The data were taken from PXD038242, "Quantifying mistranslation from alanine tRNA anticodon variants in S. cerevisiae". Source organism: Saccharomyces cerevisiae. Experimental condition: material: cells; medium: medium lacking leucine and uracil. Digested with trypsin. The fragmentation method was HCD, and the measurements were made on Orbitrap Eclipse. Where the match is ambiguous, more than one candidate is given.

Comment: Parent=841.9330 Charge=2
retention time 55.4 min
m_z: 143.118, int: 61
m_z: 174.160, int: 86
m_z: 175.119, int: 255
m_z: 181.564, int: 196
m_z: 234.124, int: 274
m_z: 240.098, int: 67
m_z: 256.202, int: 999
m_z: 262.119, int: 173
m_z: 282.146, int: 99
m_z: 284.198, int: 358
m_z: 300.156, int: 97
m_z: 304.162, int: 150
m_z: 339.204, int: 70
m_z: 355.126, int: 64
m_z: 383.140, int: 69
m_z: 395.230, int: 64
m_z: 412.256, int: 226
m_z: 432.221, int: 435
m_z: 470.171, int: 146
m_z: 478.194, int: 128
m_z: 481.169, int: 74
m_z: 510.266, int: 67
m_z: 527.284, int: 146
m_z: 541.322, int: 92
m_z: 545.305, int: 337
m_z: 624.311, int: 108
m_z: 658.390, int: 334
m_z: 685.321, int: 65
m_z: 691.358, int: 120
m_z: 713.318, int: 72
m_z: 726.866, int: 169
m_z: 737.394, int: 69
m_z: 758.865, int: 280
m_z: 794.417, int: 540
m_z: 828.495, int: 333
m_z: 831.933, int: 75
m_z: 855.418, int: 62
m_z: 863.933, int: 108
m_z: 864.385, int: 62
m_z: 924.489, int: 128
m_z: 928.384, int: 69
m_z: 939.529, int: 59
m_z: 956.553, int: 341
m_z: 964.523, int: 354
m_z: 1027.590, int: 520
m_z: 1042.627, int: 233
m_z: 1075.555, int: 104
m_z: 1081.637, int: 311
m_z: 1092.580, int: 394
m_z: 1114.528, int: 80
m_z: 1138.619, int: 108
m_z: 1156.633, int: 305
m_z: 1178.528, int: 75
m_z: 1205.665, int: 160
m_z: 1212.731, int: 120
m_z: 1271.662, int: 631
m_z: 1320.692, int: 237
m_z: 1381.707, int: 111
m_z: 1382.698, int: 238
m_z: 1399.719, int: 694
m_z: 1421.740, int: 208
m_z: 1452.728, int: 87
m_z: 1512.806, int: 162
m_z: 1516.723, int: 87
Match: NFTDIQK[Acetyl]GLNTAYR
Certainty: high
Explained intensity: 27%
Cleavages seen: 10 of 13
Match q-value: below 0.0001
Organism: Saccharomyces cerevisiae
Neutral mass: 1681.851 Da
Stretches of unproven order: N1-F2, T11-Y13
Fragment ions:
* 143.118 = K(ac) immonium
* 175.119 = y_1
* 234.124 = a_2
* 262.119 = b_2
* 412.256 = int. IQK[Acetyl]
* 478.194 = b_4
* 510.266 = y_4
* 527.284 = int. DIQK[Acetyl]
* 624.311 = y_5
* 737.394 = y_6
* 794.417 = y_7
* 964.523 = y_8
* 1075.555 = y_9-NH3
* 1092.580 = y_9
* 1205.665 = y_10
* 1320.692 = y_11
* 1421.740 = y_12